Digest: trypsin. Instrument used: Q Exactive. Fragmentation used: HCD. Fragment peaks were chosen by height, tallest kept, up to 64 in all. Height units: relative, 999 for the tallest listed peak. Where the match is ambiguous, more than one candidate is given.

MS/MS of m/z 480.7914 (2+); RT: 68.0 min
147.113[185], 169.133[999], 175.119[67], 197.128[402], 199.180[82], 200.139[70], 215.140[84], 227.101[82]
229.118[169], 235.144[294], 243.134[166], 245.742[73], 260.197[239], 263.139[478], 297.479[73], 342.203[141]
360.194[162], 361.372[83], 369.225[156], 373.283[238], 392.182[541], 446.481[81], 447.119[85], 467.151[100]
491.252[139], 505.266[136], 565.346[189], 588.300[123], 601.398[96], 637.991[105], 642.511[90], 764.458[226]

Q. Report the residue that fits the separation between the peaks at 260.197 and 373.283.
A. The observed gap, 113.086, agrees with the residue mass of leucine or isoleucine (L/I), 113.084.

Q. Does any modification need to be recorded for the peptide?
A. Negative.

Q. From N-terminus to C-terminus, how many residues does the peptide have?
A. 8 residues.

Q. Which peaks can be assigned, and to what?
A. 147.113 (y1 +K), 260.197 (y2 +L), 373.283 (y3 +L), 601.398 (y5 +VE), 764.458 (y6 +Y), 197.128 (b2 +PV), 360.194 (b3 +Y), 588.300 (b5 +VE), 169.133 (a2), 215.140 (EL-CO internal), 229.118 (VE internal), 235.144 (VY-CO internal), 243.134 (EL internal), 263.139 (VY internal), 342.203 (VEL internal), 392.182 (YVE internal), 491.252 (VYVE internal), 505.266 (YVEL internal)

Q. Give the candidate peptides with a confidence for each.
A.
  PVYVELLK - firm, 98%

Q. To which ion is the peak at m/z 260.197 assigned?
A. m/z 260.197 is due to y2, that is, the last 2 residues (LK), charge 1+.

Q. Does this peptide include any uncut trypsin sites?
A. No missed sites.

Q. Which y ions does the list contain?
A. y1, y2, y3, y5 and y6.

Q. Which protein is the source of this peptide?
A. 5-methyltetrahydropteroyltriglutamate--homocysteine S-methyltransferase (MMYC01_210175, A0A175VRB1), residues 189 to 196.